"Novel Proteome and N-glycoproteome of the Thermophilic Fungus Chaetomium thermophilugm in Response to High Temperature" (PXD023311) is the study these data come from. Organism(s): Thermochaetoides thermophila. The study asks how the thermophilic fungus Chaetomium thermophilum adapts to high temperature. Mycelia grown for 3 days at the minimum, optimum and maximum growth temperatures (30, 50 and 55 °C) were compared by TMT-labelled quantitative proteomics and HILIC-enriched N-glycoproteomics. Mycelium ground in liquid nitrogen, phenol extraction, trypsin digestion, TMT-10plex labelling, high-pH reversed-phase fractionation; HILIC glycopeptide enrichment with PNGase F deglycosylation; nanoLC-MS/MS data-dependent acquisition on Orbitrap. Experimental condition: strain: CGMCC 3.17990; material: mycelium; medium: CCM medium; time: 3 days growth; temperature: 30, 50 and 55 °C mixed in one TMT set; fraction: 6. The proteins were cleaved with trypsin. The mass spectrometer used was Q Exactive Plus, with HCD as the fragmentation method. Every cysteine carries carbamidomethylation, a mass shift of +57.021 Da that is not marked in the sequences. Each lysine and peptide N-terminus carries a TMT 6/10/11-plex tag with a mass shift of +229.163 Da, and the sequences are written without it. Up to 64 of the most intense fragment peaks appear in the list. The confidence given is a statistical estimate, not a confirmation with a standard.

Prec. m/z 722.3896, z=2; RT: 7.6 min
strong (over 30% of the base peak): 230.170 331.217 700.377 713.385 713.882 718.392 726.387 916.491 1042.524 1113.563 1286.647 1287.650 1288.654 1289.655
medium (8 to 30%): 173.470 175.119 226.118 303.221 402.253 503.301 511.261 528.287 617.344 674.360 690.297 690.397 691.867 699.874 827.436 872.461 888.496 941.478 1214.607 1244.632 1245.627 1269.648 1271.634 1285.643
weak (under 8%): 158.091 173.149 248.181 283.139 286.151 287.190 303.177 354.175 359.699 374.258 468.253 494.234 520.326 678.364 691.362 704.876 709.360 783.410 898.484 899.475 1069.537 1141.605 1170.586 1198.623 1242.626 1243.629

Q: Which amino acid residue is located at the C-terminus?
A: R = arginine.

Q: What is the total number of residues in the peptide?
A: Length: 12 residues.

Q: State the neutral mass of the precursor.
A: 1442.765 Da, i.e. (m/z − 1.00728) × 2.

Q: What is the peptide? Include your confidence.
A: TATNTPTPQGAR (very strong)

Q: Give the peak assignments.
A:
ion	m/z
y1-NH3	158.09
y1	175.12
PQ internal	226.12
tag ion	230.17
PQG internal	283.14
y3-NH3	286.15
y3	303.18
a1	303.22
b1	331.22
PQGA internal	354.18
a2	374.26
b2	402.25
b3	503.30
y5-NH3	511.26
y5	528.29
b4	617.34
a5	690.40
b5-H2O	700.38
y7-NH3	709.36
precursor-H2O 2+	713.39
precursor-NH3 2+	713.88
b5	718.39
y7	726.39
y8	827.44
a7	888.50
b7-H2O	898.48
b7	916.49
y9	941.48
y10	1042.52
y11	1113.56
b9	1141.61
b10	1198.62

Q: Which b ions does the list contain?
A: b1, b2, b3, b4, b5, b7, b9 and b10.

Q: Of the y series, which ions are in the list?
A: y1, y3, y5, y7, y8, y9, y10 and y11.